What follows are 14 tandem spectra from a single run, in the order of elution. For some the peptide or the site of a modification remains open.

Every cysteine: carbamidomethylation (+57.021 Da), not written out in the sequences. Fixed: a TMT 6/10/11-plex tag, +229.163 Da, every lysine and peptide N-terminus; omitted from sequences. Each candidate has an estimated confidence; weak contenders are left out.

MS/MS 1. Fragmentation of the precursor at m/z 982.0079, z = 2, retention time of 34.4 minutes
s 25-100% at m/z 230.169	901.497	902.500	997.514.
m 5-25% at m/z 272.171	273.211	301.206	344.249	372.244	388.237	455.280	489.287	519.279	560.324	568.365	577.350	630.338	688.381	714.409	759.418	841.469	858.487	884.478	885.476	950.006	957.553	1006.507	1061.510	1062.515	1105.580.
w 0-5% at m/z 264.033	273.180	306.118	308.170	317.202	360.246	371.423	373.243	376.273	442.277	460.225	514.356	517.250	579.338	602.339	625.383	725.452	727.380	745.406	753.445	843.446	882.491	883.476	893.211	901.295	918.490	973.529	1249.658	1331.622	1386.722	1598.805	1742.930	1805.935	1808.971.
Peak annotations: y2 (272.171) | y4 (442.277) | y5 (579.338) | y8 (901.497) | b1 (301.206) | b2 (372.244) | b3 (519.279) | b8 (1061.510) | y8-17 (884.478) | b3-64 (455.280) | b4-64 (568.365) | b5-64 (625.383) | b6-64 (753.445) | b7-64 (882.491) | b8-64 (997.514) | a1 (273.211) | a2 (344.249) | internal HGL (308.170) | internal PPQHG (517.250) | internal PPQHGL (630.338) | cleaved tag (230.169) | y8-17 13C (885.476) | y8 13C (902.500) | b8 13C (1062.515)
Candidate peptides:
1. AAM(ox)LGQEDPPQHGLPR isolated at M+1 [moderate, 80%]
2. something unlisted [very weak, 20%]

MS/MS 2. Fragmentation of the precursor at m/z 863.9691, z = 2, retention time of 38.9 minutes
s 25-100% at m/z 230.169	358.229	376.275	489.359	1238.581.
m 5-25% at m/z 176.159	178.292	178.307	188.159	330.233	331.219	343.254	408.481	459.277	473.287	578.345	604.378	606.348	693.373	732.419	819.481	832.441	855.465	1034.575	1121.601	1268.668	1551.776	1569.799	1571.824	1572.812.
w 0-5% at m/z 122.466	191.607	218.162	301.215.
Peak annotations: y1 (376.275) | y2 (489.359) | y3 (604.378) | y5 (819.481) | y8 (1034.575) | y9 (1121.601) | y10 (1268.668) | b1 (358.229) | b2 (459.277) | b3 (606.348) | b4 (693.373) | b10 (1238.581) | a1 (330.233) | a3 (578.345) | p-17^2+ (855.465) | cleaved tag (230.169)
Candidate peptides:
1. QTFSGGTSQDIK [very strong, 99%]
Elemental formula: C69[13C]8H125N17[15N]2O25

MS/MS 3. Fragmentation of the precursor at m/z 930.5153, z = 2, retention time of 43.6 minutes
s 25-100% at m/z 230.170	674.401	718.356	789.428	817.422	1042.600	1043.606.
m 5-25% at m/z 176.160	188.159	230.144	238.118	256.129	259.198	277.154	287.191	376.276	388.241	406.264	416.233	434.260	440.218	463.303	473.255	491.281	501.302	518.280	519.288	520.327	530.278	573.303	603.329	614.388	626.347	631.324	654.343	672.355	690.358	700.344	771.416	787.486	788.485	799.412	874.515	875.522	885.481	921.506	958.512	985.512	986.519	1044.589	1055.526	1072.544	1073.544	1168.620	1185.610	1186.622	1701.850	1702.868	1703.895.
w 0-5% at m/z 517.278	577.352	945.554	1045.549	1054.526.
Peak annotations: y1 (376.276) | y2 (463.303) | y3 (520.327) | y4 (577.352) | y5 (674.401) | y6 (787.486) | y7 (874.515) | y8 (945.554) | y9 (1042.600) | b1 (287.191) | b2 (416.233) | b3 (473.255) | b4 (530.278) | b5 (631.324) | b6 (718.356) | b7 (817.422) | b9 (985.512) | b10 (1072.544) | b6-18 (700.344) | b7-18 (799.412) | b10-18 (1054.526) | a1 (259.198) | a2 (388.241) | a5 (603.329) | a6 (690.358) | a7 (789.428) | p-17^2+ (921.506) | internal PAS-18 (238.118) | internal PAS (256.129) | cleaved tag (230.170) | y6 13C (788.485) | y7 13C (875.522) | b9 13C (986.519) | y9 13C (1043.606) | b10-18 13C (1055.526) | b10 13C (1073.544)
Candidate peptides:
1. GEGGTSVPASLPGGSK isolated at M+1 [very strong, 99%]
Elemental formula: C74[13C]8H137N19[15N]2O27

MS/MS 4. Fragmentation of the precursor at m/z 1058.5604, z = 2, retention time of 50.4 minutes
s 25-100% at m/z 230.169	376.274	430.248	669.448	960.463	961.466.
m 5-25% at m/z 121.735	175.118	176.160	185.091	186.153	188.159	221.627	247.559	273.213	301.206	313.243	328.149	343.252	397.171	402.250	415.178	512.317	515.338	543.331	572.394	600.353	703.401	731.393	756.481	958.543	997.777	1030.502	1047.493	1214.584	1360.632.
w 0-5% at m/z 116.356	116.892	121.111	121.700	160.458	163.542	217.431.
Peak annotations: y1 (376.274) | y3 (572.394) | y4 (669.448) | y5 (756.481) | b1 (301.206) | b2 (430.248) | b3 (543.331) | b4 (600.353) | b5 (731.393) | b7 (960.463) | b8 (1047.493) | a1 (273.213) | a2 (402.250) | a3 (515.338) | a5 (703.401) | internal SP (185.091) | cleaved tag (230.169) | b7 13C (961.466)
Candidate peptides:
1. AELGMNDSPSQSPPVK isolated at M+1 [very strong, 98%]
Elemental formula: C85[13C]8H153N21[15N]2O30S

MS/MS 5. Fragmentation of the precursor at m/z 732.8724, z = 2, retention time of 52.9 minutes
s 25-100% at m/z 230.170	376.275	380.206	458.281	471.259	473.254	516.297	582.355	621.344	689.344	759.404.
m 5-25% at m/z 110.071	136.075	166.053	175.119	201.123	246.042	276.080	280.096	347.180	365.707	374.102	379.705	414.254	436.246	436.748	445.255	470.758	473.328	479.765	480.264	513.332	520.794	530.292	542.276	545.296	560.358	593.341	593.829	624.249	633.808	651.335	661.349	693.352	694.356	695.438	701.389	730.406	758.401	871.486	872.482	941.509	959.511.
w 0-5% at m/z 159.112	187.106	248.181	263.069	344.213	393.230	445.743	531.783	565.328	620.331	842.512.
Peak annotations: y1 (166.053) | y2 (280.096) | b2 (458.281) | b3 (621.344) | b4 (758.401) | b5 (871.486) | b5^2+ (436.246) | b6^2+ (479.765) | y2-17 (263.069) | b6-18^2+ (470.758) | a4 (730.406) | imm H (110.071) | imm Y (136.075) | cleaved tag (230.170)
Candidate peptides:
1. LDYHISVQNM(ox) [very strong, 99%]
Elemental formula: C61[13C]4H102N15[15N]O20S

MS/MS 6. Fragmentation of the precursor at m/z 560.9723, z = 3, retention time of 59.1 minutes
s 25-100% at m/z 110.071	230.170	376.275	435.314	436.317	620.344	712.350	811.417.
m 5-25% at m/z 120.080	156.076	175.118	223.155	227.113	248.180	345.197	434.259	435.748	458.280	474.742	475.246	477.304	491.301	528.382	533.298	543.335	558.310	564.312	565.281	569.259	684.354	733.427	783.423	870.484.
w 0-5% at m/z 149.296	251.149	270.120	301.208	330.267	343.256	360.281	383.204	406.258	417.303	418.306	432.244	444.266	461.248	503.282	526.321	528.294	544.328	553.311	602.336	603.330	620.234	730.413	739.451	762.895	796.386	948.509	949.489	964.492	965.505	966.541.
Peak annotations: y1 (376.275) | y2 (491.301) | y3 (620.344) | y4 (733.427) | y5 (870.484) | y5^2+ (435.748) | b1 (345.197) | b3 (565.281) | b4 (712.350) | b5 (811.417) | b6^2+ (474.742) | y3-18 (602.336) | a4 (684.354) | a5 (783.423) | internal HI-28 (223.155) | internal HI (251.149) | imm H (110.071) | imm F (120.080) | cleaved tag (230.170) | b6^2+ 13C (475.246)
Candidate peptides:
1. N(deam)YGFVHIEDK [very strong, 99%]
Elemental formula: C72[13C]8H119N15[15N]2O22

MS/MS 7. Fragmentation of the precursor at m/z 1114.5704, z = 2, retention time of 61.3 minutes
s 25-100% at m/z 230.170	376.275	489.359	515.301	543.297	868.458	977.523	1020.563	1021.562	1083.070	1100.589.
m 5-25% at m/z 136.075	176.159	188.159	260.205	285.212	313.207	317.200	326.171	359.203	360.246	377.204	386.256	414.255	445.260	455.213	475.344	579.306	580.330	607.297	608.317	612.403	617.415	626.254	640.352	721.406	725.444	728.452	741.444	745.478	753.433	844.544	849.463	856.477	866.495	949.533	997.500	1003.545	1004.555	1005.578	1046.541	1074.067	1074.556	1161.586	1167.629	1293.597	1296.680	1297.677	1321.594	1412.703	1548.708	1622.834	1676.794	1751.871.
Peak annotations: y1 (376.275) | y2 (489.359) | y3 (617.415) | y4 (745.478) | y5 (844.544) | y7 (1167.629) | y8 (1296.680) | b1 (377.204) | b3 (607.297) | y4-17 (728.452) | b2-64 (414.255) | b3-64 (543.297) | b4-64 (640.352) | b5-64 (753.433) | b6-64 (868.458) | b7-64 (997.500) | a3 (579.306) | imm Y (136.075) | cleaved tag (230.170)
Candidate peptides:
1. M(ox)TEPIDEYCVQQLK [very strong, 99%]
Elemental formula: C91[13C]8H160N20[15N]2O31S2

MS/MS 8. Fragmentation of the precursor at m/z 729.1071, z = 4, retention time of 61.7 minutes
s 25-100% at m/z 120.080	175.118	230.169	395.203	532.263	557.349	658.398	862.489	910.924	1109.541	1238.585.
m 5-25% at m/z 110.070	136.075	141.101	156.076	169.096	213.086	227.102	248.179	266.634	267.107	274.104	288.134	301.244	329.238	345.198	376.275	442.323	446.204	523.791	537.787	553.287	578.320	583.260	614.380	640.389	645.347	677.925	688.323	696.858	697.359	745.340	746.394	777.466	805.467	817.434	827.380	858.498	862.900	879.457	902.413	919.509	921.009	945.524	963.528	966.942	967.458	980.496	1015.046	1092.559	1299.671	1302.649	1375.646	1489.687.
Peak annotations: y1 (175.118) | y3 (395.203) | y4 (532.263) | y4^2+ (266.634) | y5 (645.347) | y6 (746.394) | y7 (817.434) | y8 (980.496) | y9 (1109.541) | y10 (1238.585) | y11 (1375.646) | y11^2+ (688.323) | y12 (1489.687) | y12^2+ (745.340) | y15^2+ (910.924) | b1 (329.238) | b2 (442.323) | b3 (557.349) | b4 (658.398) | b5 (805.467) | b6 (862.489) | b7 (963.528) | y15-17^2+ (902.413) | y16-17^2+ (966.942) | b4-18 (640.389) | b7-18 (945.524) | a1 (301.244) | a5 (777.466) | internal PA-28 (141.101) | internal PA (169.096) | internal EP (227.102) | internal HE (267.107) | internal PAYN (446.204) | internal PAYNH (583.260) | imm H (110.070) | imm F (120.080) | imm Y (136.075) | cleaved tag (230.169)
Candidate peptides:
1. VIDTFGTEPAYNHEEYATLHGYR isolated at M+1 [very strong, 99%]
Elemental formula: C129[13C]4H191N32[15N]O41

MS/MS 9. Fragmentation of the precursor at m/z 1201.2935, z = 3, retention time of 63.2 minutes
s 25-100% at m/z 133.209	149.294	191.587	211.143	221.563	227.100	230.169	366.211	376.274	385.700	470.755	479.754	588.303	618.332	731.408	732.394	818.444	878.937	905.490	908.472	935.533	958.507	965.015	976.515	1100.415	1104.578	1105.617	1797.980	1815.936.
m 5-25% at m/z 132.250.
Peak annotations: y16 (1815.936) | y16^2+ (908.472) | y17^2+ (965.015) | b4 (618.332) | b5 (731.408) | b6 (818.444) | b8 (976.515) | b9 (1104.578) | b8-18 (958.507) | internal PL (211.143) | internal EP (227.100) | cleaved tag (230.169)
Candidate peptides:
1. DSSVLSSAQAASEPLLPEGSGPSSSQTATKPR isolated at M+1 [strong, 90%]
Elemental formula: C146[13C]8H256N40[15N]2O56

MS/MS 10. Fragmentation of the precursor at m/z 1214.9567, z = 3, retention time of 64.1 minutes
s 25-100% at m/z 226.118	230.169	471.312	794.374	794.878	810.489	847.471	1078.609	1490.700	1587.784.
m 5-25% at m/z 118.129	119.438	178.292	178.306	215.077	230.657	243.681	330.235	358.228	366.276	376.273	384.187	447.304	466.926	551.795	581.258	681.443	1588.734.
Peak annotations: y1 (376.273) | y6 (847.471) | y11 (1490.700) | y12^2+ (794.374) | b1 (358.228) | b2 (471.312) | b4 (681.443) | b5 (810.489) | b8 (1078.609) | a1 (330.235) | internal PQ (226.118) | internal PTGQ (384.187) | internal PPQEE (581.258) | cleaved tag (230.169) | y12^2+ 13C (794.878)
Candidate peptides:
1. QLPLEPGNPTGQISPQPAPPQEECPSSEAK isolated at M+1 [strong, 90%]
Elemental formula: C152[13C]8H255N39[15N]2O53S

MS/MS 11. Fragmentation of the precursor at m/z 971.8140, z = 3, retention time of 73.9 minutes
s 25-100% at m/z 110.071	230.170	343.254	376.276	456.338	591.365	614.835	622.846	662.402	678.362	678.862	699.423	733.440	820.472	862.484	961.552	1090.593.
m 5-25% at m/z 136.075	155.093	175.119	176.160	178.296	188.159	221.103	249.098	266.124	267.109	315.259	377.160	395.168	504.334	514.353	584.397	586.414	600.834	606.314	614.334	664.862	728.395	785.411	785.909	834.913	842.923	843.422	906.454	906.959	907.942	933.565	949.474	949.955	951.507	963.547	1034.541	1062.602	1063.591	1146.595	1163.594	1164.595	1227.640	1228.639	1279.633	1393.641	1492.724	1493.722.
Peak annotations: y1 (376.276) | y2 (504.334) | y3 (591.365) | y4 (662.402) | y5 (733.440) | y6 (820.472) | y7 (951.507) | b1 (343.254) | b2 (456.338) | b3 (584.397) | b4 (699.423) | b5 (862.484) | b6 (961.552) | b7 (1090.593) | b8^2+ (614.334) | b9^2+ (678.362) | b11^2+ (785.411) | b12^2+ (842.923) | y9-64 (1163.594) | y11-64 (1393.641) | y12-64 (1492.724) | a1 (315.259) | a6 (933.565) | a7 (1062.602) | internal EH-18 (249.098) | internal HQ (266.124) | internal EH (267.109) | internal EHQ-18 (377.160) | internal EHQ (395.168) | imm H (110.071) | imm Y (136.075) | cleaved tag (230.170) | b8^2+ 13C (614.835) | b9^2+ 13C (678.862) | b11^2+ 13C (785.909) | b12^2+ 13C (843.422) | y9-64 13C (1164.595) | y12-64 13C (1493.722)
Candidate peptides:
1. ILQDYVEHQVDDEM(ox)MSAASQK isolated at M+2 [strong, 95%]
Elemental formula: C118[13C]8H201N29[15N]2O43S2

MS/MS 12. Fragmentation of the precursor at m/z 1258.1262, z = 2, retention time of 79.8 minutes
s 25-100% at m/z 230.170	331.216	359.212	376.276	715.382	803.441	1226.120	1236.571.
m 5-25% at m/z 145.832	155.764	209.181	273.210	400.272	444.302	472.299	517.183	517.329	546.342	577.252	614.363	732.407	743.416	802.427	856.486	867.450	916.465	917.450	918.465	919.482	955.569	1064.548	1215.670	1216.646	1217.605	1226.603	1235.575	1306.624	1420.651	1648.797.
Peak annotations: y1 (376.276) | y6 (867.450) | b1 (359.212) | b2 (472.299) | b5 (715.382) | b6 (802.427) | b7 (916.465) | b10 (1235.575) | b11 (1306.624) | y5-64 (732.407) | a1 (331.216) | a2 (444.302) | cleaved tag (230.170) | b10 13C (1236.571)
Candidate peptides:
1. ELGGESNFGDALLDAGESM(ox)K isolated at M+1 [strong, 90%]
Elemental formula: C101[13C]8H174N24[15N]2O39S

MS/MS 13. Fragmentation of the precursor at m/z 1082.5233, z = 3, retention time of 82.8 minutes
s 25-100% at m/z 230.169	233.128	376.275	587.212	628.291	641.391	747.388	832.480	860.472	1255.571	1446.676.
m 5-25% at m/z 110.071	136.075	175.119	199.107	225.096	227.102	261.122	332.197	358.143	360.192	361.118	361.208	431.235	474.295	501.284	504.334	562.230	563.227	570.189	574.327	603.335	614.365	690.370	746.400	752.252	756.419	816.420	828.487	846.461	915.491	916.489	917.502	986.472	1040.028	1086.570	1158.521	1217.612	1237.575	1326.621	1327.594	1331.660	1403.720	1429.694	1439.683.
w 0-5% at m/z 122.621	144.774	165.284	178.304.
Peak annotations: y1 (376.275) | y2 (504.334) | y3 (641.391) | y4 (756.419) | y6 (986.472) | y8 (1158.521) | y9 (1255.571) | y9^2+ (628.291) | y10 (1326.621) | y11 (1439.683) | b1 (361.208) | b2 (474.295) | b3 (603.335) | b4 (690.370) | b5 (747.388) | b6 (860.472) | b8 (1086.570) | b9 (1217.612) | b10 (1331.660) | b11 (1446.676) | y9-18 (1237.575) | a6 (832.480) | internal PE-28 (199.107) | internal PE (227.102) | internal PY-28 (233.128) | internal PY (261.122) | internal PEM (358.143) | internal PYV (360.192) | internal MND (361.118) | internal PEMND (587.212) | imm H (110.071) | imm Y (136.075) | cleaved tag (230.169)
Candidate peptides:
1. MLESGLPEMNDPYVLAPGDDDDHQK isolated at M+1 [very strong, 99%]
Elemental formula: C134[13C]8H220N32[15N]2O48S2

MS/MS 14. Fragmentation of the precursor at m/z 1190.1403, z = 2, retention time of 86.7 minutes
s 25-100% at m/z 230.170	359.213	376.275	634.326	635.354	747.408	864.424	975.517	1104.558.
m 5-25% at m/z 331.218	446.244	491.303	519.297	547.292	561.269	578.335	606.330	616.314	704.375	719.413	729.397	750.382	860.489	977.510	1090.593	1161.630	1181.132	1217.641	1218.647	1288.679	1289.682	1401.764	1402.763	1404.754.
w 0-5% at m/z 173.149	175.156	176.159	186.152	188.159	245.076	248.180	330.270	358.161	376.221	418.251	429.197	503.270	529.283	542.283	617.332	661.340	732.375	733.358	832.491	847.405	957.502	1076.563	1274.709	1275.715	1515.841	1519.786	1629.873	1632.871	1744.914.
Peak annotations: y1 (376.275) | y2 (491.303) | y3 (578.335) | y4 (635.354) | y5 (750.382) | y6 (864.424) | y7 (977.510) | y8 (1090.593) | y9 (1161.630) | y10 (1274.709) | b1 (359.213) | b2 (446.244) | b3 (547.292) | b4 (634.326) | b5 (747.408) | b6 (860.489) | b7 (975.517) | b8 (1104.558) | b9 (1217.641) | b10 (1288.679) | b11 (1401.764) | y5-18 (732.375) | y5-17 (733.358) | y6-17 (847.405) | b3-18 (529.283) | b4-18 (616.314) | b5-18 (729.397) | b7-18 (957.502) | a1 (331.218) | a2 (418.251) | a3 (519.297) | a4 (606.330) | a5 (719.413) | a6 (832.491) | a8 (1076.563) | p-17^2+ (1181.132) | internal DE (245.076) | internal LDE (358.161) | internal DELA (429.197) | cleaved tag (230.170) | b9 13C (1218.647) | y10 13C (1275.715) | b10 13C (1289.682) | b11 13C (1402.763)
Candidate peptides:
1. ESTSLLDELALINN(deam)GSDK isolated at M+1 [strong, 90%]
Elemental formula: C96[13C]8H174N22[15N]2O38

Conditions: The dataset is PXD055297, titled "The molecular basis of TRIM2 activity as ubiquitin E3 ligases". The study covers Homo sapiens and Mus musculus. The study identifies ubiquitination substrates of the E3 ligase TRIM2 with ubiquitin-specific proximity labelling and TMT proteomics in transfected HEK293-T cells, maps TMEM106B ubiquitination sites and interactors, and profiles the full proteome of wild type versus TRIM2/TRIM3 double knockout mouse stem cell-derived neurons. Sample conditions: method: TMT isobaric labelling, high pH reversed-phase fractionation, nanoLC-MS/MS DDA; fraction: fraction 10. The digesting enzyme was trypsin. Precursors were fragmented using HCD.